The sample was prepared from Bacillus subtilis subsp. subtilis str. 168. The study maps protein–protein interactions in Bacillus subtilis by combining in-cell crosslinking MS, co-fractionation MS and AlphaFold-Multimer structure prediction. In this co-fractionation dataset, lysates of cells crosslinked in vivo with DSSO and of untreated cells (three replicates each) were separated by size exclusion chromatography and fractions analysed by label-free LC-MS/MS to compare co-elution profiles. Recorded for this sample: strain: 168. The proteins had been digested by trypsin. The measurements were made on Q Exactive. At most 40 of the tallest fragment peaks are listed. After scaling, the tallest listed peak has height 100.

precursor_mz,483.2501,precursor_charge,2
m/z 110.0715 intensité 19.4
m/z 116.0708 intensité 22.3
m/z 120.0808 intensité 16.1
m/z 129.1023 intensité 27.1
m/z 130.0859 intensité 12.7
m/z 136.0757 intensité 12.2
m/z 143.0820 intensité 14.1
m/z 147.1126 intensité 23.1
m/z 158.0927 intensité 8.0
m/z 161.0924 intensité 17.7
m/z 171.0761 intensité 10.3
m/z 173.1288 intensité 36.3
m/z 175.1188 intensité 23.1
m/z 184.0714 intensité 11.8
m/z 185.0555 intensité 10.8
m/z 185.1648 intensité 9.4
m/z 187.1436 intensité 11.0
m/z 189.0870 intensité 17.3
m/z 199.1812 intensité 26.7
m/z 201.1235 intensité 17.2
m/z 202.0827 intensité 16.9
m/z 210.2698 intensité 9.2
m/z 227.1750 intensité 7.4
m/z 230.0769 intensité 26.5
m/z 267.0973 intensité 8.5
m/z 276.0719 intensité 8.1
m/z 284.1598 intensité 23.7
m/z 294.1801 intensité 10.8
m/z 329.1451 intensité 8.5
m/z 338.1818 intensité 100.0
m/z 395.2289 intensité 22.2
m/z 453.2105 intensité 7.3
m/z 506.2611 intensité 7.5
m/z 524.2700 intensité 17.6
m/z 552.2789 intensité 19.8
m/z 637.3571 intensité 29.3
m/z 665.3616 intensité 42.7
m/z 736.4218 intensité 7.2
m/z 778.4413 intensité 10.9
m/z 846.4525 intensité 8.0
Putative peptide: NDVIETFK
Confidence: 99%
Runners-up: none
Mods: none
Formula: C43H68N10O15
Backbone bonds with an ion: 6 of 7
Protein's organism: Bacillus subtilis
Neutral mass: 964.486 Da
Stretches of unproven order: N1-D2
Marked peaks: 147.1126 = y1 +K; 294.1801 = y2 +F; 395.2289 = y3 +T; 524.2700 = y4 +E; 637.3571 = y5 +I; 736.4218 = y6 +V; 230.0769 = b2 +ND; 329.1451 = b3 +V; 129.1023 = y1-18; 130.0859 = y1-17; 506.2611 = y4-18; 202.0827 = a2; 120.0808 = imm F